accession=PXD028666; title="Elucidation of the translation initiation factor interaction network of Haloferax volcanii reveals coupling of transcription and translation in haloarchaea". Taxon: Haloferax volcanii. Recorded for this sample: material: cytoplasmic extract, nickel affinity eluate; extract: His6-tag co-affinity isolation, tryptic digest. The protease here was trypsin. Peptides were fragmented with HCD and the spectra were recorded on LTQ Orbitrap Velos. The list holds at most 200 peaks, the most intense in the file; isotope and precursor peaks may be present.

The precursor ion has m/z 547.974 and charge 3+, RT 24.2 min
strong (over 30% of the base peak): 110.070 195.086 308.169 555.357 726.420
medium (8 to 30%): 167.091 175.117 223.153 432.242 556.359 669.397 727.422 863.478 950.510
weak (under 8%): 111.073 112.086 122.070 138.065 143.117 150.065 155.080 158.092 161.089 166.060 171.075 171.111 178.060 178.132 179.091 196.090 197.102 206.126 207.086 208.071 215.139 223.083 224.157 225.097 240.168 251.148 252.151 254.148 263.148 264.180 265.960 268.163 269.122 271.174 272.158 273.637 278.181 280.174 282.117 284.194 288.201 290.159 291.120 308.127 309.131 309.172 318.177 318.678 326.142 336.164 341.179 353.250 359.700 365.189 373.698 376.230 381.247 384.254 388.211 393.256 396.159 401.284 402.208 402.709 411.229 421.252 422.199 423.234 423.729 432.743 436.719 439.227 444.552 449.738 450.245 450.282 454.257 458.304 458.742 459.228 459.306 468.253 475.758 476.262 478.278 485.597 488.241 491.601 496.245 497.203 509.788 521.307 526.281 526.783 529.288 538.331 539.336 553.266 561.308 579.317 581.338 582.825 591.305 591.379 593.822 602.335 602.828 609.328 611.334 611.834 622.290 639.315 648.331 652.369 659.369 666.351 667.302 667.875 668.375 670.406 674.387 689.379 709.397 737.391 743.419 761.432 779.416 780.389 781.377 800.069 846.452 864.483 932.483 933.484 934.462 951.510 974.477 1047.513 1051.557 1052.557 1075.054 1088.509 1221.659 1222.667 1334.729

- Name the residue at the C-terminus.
  Arginine (R)

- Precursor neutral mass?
  1640.900 Da, calculated as (m/z − 1.00728) × 3.

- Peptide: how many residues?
  The peptide has 16 residues.

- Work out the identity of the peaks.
  imm(H) = 110.070; imm(H) isotope = 111.073; imm(R-NH3) = 112.086; a2 = 143.117; internal PG = 155.080; y1-NH3 = 158.092; internal GH-CO = 167.091; b2 = 171.111; y1 = 175.117; internal GH = 195.086; internal GH isotope = 196.090; internal SH-CO = 197.102; internal SH-H2O = 207.086; internal LT = 215.139; internal HI-CO = 223.153; internal HI-CO isotope = 224.157; internal SH = 225.097; internal HI = 251.148; internal HI isotope = 252.151; internal GLT-H2O = 254.148; internal PGL = 268.163; internal GNP = 269.122; y2-NH3 = 271.174; internal GLT = 272.158; y5++ = 278.181; a3 = 280.174; internal SHG = 282.117; internal IGL = 284.194; y2 = 288.201; b3-H2O = 290.159; b3 = 308.169; internal HGN = 309.131; b3 isotope = 309.172; internal TSH = 326.142; internal GHIG = 365.189; internal PGLI = 381.247; y3-NH3 = 384.254; a4 = 393.256; internal SHGN = 396.159; y3 = 401.284; b4 = 421.252; y8-NH3++ = 423.729; y8++ = 432.242; y8++ isotope = 432.743; internal LTSH = 439.227; a5 = 450.282; y4 = 458.304; y4 isotope = 459.306; y9++ = 475.758; y9++ isotope = 476.262; b5 = 478.278; y10++ = 526.281; y10++ isotope = 526.783; y5-NH3 = 538.331; y5-NH3 isotope = 539.336; y5 = 555.357; y5 isotope = 556.359; y11++ = 582.825; y12++ = 611.334; y12++ isotope = 611.834; y6-NH3 = 652.369; y13++ = 667.875; y13++ isotope = 668.375; y6 = 669.397; y6 isotope = 670.406; b7-H2O = 674.387; y7-NH3 = 709.397; y7 = 726.420; y7 isotope = 727.422; y8-NH3 = 846.452; y8 = 863.478; y8 isotope = 864.483; y9-NH3 = 933.484; y9 = 950.510; y9 isotope = 951.510; y10 = 1051.557; y10 isotope = 1052.557; y12 = 1221.659; y12 isotope = 1222.667

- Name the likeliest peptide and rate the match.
  1. IGHIGLTSHGNPGLIR (0.90)